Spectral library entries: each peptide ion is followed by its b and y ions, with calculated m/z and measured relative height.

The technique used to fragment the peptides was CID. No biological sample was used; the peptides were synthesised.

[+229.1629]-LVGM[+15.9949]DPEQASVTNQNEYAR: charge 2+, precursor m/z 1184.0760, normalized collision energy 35
343.254	3.0% b1
409.219	2.0% y3
442.323	7.0% b2
499.344	3.0% b3
538.262	1.0% y4
646.380	1.0% b4
652.305	2.0% y5
761.406	42.0% b5
780.363	3.0% y6
894.406	4.0% y7
987.502	4.0% b7
995.454	8.0% y8
1012.953	1.0% y18²⁺
1094.522	4.0% y9
1115.560	3.0% b8
1252.592	5.0% y11
1273.630	1.0% b10
1372.698	3.0% b11
1380.650	6.0% y12
1473.746	1.0% b12
1587.789	2.0% b13
1606.746	100.0% y14
1721.773	4.0% y15
1925.829	3.0% y17
1958.933	2.0% b16

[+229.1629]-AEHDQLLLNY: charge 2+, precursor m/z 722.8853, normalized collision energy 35
296.124	3.0% y2
405.701	7.0% b5²⁺
409.208	3.0% y3
430.250	1.0% b2
462.243	28.0% b6²⁺
518.785	44.0% b7²⁺
522.292	2.0% y4
567.309	4.0% b3
575.327	39.0% b8²⁺
632.348	100.0% b9²⁺
635.376	1.0% y5
682.336	3.0% b4
810.394	3.0% b5
923.478	8.0% b6
1036.562	15.0% b7
1149.646	9.0% b8

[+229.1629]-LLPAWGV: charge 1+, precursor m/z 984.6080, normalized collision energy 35
343.254	29.0% b1
361.187	4.0% y3
456.338	100.0% b2
529.277	18.0% y5
553.391	5.0% b3
624.428	43.0% b4
642.361	19.0% y6
810.508	75.0% b5
867.529	28.0% b6

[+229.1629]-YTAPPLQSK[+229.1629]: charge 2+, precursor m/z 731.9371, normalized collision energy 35
376.276	4.0% y1
393.234	13.0% b1
449.782	20.0% y6²⁺
463.308	10.0% y2
494.281	24.0% b2
565.318	46.0% b3
591.366	7.0% y3
662.371	3.0% b4
704.450	4.0% y4
801.503	13.0% y5
872.508	3.0% b6
898.556	100.0% y6
969.593	16.0% y7
1000.567	6.0% b7
1070.641	19.0% y8
1087.599	2.0% b8

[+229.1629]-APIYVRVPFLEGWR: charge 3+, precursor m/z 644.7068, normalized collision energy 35
301.207	20.0% b1
398.260	1.0% b2
418.220	45.0% y3
452.737	9.0% y7²⁺
465.292	59.0% b6²⁺
502.272	5.0% y8²⁺
511.344	15.0% b3
514.826	8.0% b7²⁺
547.262	4.0% y4
563.353	2.0% b8²⁺
580.322	4.0% y9²⁺
629.856	7.0% y10²⁺
636.887	8.0% b9²⁺
660.346	8.0% y5
674.407	26.0% b4
693.429	24.0% b10²⁺
711.388	3.0% y11²⁺
757.950	57.0% b11²⁺
767.930	2.0% y12²⁺
773.476	9.0% b5
786.461	28.0% b12²⁺
807.415	8.0% y6
816.456	100.0% y13²⁺
879.501	17.0% b13²⁺
904.468	54.0% y7
1003.536	19.0% y8
1272.767	2.0% b9
1571.915	1.0% b12

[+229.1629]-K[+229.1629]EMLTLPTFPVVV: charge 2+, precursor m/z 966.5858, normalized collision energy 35
413.276	11.0% y4
560.344	4.0% y5
587.867	32.0% b6²⁺
636.393	4.0% b7²⁺
686.917	22.0% b8²⁺
716.471	3.0% b2
758.445	21.0% y7
760.452	75.0% b9²⁺
808.978	14.0% b10²⁺
847.511	5.0% b3
858.512	56.0% b11²⁺
871.529	4.0% y8
908.046	100.0% b12²⁺
1061.643	11.0% b5
1174.727	67.0% b6
1271.780	1.0% b7
1372.827	9.0% b8
1519.896	30.0% b9

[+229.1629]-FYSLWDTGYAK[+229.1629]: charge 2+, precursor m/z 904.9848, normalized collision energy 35
376.276	21.0% y1
377.239	19.0% b1
447.313	10.0% y2
540.302	18.0% b2
610.376	8.0% y3
627.334	22.0% b3
635.337	2.0% y9²⁺
667.398	22.0% y4
740.418	32.0% b4
768.445	100.0% y5
883.472	35.0% y6
926.497	16.0% b5
1041.524	84.0% b6
1069.552	36.0% y7
1142.572	10.0% b7
1182.636	15.0% y8
1199.593	8.0% b8
1269.668	21.0% y9
1362.657	9.0% b9
1432.731	23.0% y10
1433.694	32.0% b10

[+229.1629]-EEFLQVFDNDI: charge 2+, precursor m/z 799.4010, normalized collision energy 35
359.213	1.0% b1
361.172	2.0% y3
476.199	13.0% y4
488.255	12.0% b2
623.267	52.0% y5
635.324	7.0% b3
722.336	21.0% y6
748.408	22.0% b4
850.394	13.0% y7
876.466	37.0% b5
963.478	4.0% y8
975.535	100.0% b6
1110.547	3.0% y9
1122.603	33.0% b7
1237.630	6.0% b8
1351.673	2.0% b9
1466.700	2.0% b10

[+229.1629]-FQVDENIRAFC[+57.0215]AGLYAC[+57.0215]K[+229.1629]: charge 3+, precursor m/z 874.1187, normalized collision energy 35
376.276	8.0% y1
377.239	11.0% b1
505.297	15.0% b2
506.278	5.0% y7²⁺
536.306	14.0% y2
604.366	9.0% b3
607.344	19.0% y3
616.335	5.0% b8²⁺
651.854	3.0% b9²⁺
719.393	58.0% b4
725.388	4.0% b10²⁺
770.407	25.0% y4
773.397	6.0% y11²⁺
805.403	3.0% b11²⁺
829.939	8.0% y12²⁺
840.922	8.0% b12²⁺
848.435	13.0% b5
883.491	3.0% y5
886.961	18.0% y13²⁺
925.975	18.0% b14²⁺
940.512	14.0% y6
951.482	100.0% y14²⁺
962.478	12.0% b6
1007.506	17.0% b15²⁺
1008.995	14.0% y15²⁺
1011.549	10.0% y7
1043.025	11.0% b16²⁺
1058.530	20.0% y16²⁺
1075.562	10.0% b7
1122.559	24.0% y17²⁺
1171.580	8.0% y8
1318.649	4.0% y9
1389.686	6.0% y10
1545.787	1.0% y11

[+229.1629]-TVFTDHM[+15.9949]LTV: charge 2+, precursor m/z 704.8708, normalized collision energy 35
219.134	2.0% y2
331.218	1.0% b1
416.697	5.0% y7²⁺
430.286	2.0% b2
465.748	22.0% b6²⁺
479.253	4.0% y4
539.265	68.0% b7²⁺
539.766	29.0% y9²⁺
577.355	2.0% b3
595.807	100.0% b8²⁺
616.312	8.0% y5
646.331	84.0% b9²⁺
678.402	2.0% b4
731.339	1.0% y6
793.429	18.0% b5
832.387	1.0% y7
930.488	14.0% b6
979.455	1.0% y8
1077.524	1.0% b7
1078.524	2.0% y9

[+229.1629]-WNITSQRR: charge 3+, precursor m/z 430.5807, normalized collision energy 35
175.119	27.3% y1
230.143	15.9% y3²⁺
273.659	5.7% y4²⁺
324.183	5.7% y5²⁺
331.220	9.1% y2
380.725	6.8% y6²⁺
416.250	95.5% b1
437.746	5.7% y7²⁺
459.279	5.7% y3
530.292	100.0% b2
546.311	12.5% y4
558.312	77.3% b7²⁺
643.377	29.5% b3
647.358	6.8% y5
744.424	5.7% b4
831.456	3.4% b5
959.515	2.3% b6

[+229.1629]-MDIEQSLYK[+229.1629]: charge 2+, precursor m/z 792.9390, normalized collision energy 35
361.211	16.0% b1
376.276	36.0% y1
476.238	100.0% b2
539.339	41.0% y2
589.322	21.0% b3
652.423	22.0% y3
718.364	45.0% b4
739.455	37.0% y4
846.423	29.0% b5
867.514	32.0% y5
933.455	23.0% b6
996.556	35.0% y6
1046.539	21.0% b7
1109.640	79.0% y7
1209.602	29.0% b8
1224.667	29.0% y8